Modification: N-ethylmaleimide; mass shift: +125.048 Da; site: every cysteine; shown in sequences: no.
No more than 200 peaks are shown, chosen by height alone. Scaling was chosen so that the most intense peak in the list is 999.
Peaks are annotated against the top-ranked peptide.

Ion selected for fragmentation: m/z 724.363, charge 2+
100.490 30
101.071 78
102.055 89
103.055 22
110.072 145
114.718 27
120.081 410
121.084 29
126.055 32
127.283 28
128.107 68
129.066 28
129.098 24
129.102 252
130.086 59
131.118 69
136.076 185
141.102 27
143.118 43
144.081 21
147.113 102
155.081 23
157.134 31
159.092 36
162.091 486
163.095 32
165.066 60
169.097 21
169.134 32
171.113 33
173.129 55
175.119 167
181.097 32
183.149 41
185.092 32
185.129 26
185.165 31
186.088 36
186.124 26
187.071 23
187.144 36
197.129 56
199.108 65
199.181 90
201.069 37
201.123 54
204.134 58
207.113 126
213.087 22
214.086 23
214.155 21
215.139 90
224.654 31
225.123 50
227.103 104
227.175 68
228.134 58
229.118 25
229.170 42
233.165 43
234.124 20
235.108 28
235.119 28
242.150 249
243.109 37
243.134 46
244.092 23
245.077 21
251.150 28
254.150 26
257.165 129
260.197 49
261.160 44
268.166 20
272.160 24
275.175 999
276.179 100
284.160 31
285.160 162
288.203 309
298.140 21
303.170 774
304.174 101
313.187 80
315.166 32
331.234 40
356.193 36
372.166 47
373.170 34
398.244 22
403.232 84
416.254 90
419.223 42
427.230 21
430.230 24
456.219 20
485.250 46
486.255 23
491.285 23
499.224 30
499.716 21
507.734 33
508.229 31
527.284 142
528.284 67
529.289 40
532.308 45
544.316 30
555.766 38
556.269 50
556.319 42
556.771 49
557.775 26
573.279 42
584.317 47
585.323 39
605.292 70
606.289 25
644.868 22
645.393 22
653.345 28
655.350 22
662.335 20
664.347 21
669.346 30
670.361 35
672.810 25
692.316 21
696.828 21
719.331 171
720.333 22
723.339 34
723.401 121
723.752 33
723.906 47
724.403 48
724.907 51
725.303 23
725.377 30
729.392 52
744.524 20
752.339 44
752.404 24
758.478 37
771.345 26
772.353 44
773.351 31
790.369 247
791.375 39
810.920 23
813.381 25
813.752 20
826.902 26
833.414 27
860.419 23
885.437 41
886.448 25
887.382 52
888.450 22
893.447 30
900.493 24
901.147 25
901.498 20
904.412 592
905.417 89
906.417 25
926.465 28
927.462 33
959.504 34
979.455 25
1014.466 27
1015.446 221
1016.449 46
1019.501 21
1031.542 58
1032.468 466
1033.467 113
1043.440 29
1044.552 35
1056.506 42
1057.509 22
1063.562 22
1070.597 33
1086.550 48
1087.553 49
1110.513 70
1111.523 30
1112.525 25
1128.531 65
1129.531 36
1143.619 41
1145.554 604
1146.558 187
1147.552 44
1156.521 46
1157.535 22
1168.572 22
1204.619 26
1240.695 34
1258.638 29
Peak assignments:
- y1, 175.12
- y2, 288.20
- y3, 403.23
- y5, 605.29
- y6, 719.33
- y7, 790.37
- y8, 904.41
- y9, 1032.47
- y10, 1145.55
- y10++, 573.28
- y11, 1258.64
- b2, 303.17
- b3, 416.25
- b4, 544.32
- b6, 729.39
- y7-H2O, 772.35
- y8-NH3, 887.38
- y9-H2O, 1014.47
- y9-NH3, 1015.45
- y9-H2O++, 507.73
- y9-NH3++, 508.23
- y10-NH3, 1128.53
- b2-H2O, 285.16
- b3-H2O, 398.24
- b4-NH3, 527.28
- a1, 162.09
- a2, 275.18
- int(NA), 186.09
- int(II-CO), 199.18
- int(DL-CO), 201.12
- int(IQ-CO), 214.16
- int(II), 227.18
- int(DL), 229.12
- int(IQ), 242.15
- int(QN), 243.11
- int(IQN), 356.19
- int(IQNA), 427.23
- Imm-Q, 101.07
- Imm-F, 120.08
- Imm-F isotope, 121.08
- a1 isotope, 163.10
- a2 isotope, 276.18
- b2 isotope, 304.17
- b4-NH3 isotope, 528.28
- b4-NH3 2nd isotope, 529.29
- y5 isotope, 606.29
- y6 isotope, 720.33
- y7-H2O isotope, 773.35
- y7 isotope, 791.38
- y8 isotope, 905.42
- y8 2nd isotope, 906.42
- y9-NH3 isotope, 1016.45
- y9 isotope, 1033.47
- y10-NH3 isotope, 1129.53
- y10 isotope, 1146.56
- y10 2nd isotope, 1147.55
Likeliest peptide: [Acetyl]-FIIQNANSDDLR, tentative
Observed mass: 1446.711 Da

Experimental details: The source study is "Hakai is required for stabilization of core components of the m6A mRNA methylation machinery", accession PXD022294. Origin (species): Drosophila melanogaster. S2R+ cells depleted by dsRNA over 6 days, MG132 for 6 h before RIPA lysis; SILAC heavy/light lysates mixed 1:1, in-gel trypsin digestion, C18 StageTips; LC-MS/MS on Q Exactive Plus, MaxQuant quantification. Conditions of this sample: strain: S2R+; material: cells; genotype: control knockdown (lacZ dsRNA). Protease used: trypsin. For these measurements the instrument was Q Exactive Plus and fragmentation was done by HCD.